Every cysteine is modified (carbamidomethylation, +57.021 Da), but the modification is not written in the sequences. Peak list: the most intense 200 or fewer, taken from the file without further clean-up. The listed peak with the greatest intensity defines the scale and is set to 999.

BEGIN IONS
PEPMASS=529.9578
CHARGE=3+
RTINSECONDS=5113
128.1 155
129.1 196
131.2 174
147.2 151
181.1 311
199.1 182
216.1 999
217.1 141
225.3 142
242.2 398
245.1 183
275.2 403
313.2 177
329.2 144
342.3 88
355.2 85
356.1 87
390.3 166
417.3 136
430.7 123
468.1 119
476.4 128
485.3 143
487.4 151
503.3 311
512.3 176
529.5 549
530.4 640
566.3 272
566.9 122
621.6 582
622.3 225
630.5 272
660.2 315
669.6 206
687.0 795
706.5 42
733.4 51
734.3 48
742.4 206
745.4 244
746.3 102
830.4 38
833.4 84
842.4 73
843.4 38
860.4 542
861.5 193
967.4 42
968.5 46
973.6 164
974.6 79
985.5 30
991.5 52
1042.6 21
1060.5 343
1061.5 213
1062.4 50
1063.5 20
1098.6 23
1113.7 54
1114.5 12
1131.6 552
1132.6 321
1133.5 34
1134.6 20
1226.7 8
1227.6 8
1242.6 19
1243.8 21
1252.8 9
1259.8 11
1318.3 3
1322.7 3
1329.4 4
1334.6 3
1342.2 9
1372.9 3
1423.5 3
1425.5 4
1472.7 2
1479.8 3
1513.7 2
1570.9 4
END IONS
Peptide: SQLQASIDEILDKK
Match confidence: almost certain
Modified residues: none
Formula: C68H118N18O25
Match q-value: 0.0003
Protein: Apolipoprotein B-100 (apoba, A0A8N7T7N7)
Location: 1177-1190
Neutral mass: 1586.852 Da
Order not shown by the fragments: S1-Q2, E9-I10
Peak annotations: 147.2 is y1; 275.2 is y2; 390.3 is y3; 503.3 is y4; 745.4 is y6; 860.4 is y7; 430.7 is y7++; 973.6 is y8; 487.4 is y8++; 1060.5 is y9; 1131.6 is y10; 566.3 is y10++; 1259.8 is y11; 630.5 is y11++; 687.0 is y12++; 216.1 is b2; 329.2 is b3; 485.3 is y4-H2O; 842.4 is y7-H2O; 1042.6 is y9-H2O; 1113.7 is y10-H2O; 199.1 is b2-NH3; 129.1 is y1-H2O or y2-H2O++; 742.4 is y13-NH3++ or y13-H2O++; 746.3 is y6 M+1; 861.5 is y7 M+1; 974.6 is y8 M+1; 1061.5 is y9 M+1; 1114.5 is y10-H2O M+1; 1132.6 is y10 M+1

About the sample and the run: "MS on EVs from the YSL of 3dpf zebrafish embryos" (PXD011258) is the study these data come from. Sampled organism(s): Danio rerio. Experimental condition: material: extracellular vesicles. Digestion protease: trypsin. MS2 spectra: HCD, acquired on LTQ Orbitrap. Low-resolution MS/MS; allow 0.5 m/z on fragment masses.